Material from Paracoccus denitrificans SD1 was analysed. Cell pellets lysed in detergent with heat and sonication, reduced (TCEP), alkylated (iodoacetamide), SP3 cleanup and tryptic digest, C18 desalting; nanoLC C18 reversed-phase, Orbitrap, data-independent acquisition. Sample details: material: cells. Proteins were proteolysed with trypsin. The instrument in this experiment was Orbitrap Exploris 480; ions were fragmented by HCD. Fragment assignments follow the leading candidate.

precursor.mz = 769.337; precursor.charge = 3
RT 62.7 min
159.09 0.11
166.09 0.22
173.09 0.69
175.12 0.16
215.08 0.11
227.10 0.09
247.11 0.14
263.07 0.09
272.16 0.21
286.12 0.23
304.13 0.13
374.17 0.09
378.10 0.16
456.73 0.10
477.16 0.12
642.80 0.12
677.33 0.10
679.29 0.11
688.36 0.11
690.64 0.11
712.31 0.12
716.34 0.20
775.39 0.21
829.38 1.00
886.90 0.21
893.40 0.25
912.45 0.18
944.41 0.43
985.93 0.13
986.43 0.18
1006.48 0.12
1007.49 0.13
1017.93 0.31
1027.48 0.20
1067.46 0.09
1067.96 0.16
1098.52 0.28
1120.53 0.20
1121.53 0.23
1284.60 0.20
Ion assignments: 175.12 = y1+, 688.36 = y6+, 775.39 = y7+, 912.45 = y8+, 456.73 = y8++, 1027.48 = y9+, 1098.52 = y10+, 1284.60 = y11+, 642.80 = y11++, 716.34 = y12++, 829.38 = y14++, 886.90 = y15++, 944.41 = y16++, 1017.93 = y17++, 1067.46 = y18++, 173.09 = b2+, 272.16 = b3+, 985.93 = y17-CH4SO++, 227.10 = internal PE, 247.11 = internal VM[Oxidation], 263.07 = internal M[Oxidation]D, 374.17 = internal PEF, 378.10 = internal M[Oxidation]DD, 477.16 = internal VM[Oxidation]DD, 159.09 = imm(W), 986.43 = y17-CH4SO++ 13C, 1067.96 = y18++ 13C
Match: TAVM[Oxidation]DDPEFWADHSAELAER [99%]
Mods: oxidation on M4
Chemical formula: C99H144N26O36S
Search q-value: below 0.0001
Measured neutral mass: 2304.989 Da
Probable second peptide in the scan: MTALNLTDGSEAWK (2+), giving 304.13 = b3+, 677.33 = y6+, 893.40 = y8+, 1006.48 = y9+, 1120.53 = y10+